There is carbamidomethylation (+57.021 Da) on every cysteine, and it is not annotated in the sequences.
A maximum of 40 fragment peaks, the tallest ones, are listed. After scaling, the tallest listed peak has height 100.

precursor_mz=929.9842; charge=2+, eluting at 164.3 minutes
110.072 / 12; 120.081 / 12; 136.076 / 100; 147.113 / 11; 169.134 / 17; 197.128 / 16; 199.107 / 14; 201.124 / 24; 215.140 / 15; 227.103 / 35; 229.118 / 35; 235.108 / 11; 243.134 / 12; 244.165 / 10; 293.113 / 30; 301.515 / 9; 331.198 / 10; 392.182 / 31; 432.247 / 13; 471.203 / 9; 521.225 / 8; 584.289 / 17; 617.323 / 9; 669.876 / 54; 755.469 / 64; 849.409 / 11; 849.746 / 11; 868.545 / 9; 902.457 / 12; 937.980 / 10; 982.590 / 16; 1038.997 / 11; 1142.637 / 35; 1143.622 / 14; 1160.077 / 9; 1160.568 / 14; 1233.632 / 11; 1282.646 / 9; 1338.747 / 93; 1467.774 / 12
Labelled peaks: 147.113 -> y1, 244.165 -> y2, 331.198 -> y3, 432.247 -> y4, 755.469 -> y7, 868.545 -> y8, 982.590 -> y9, 1142.637 -> y10, 1338.747 -> y12, 669.876 -> y12^2, 1467.774 -> y13, 229.118 -> b2, 392.182 -> b3, 521.225 -> b4, 201.124 -> a2, 169.134 -> int. PV-28, 197.128 -> int. PV, 199.107 -> int. EP-28, 215.140 -> int. IT, 227.103 -> int. EP, 293.113 -> int. YE, 471.203 -> int. PVCN, 584.289 -> int. PVCNI, 136.076 -> Imm-Y
Peptide matches:
- DLYEPVCNIPIITSPK	99%
Mods: only the fixed ones
Elemental formula: C84H135N19O26S
Calculated mass: 1857.9546 Da
Mass error: -0.4 ppm
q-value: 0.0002
Species: Gallus gallus
Measured neutral mass: 1857.954 Da

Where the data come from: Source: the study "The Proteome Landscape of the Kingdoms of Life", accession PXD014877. Recorded for this sample: organism: Gallus gallus; fraction: high-pH fraction 7. The enzyme used for digestion was trypsin. Recorded with HCD fragmentation (instrument: Q Exactive).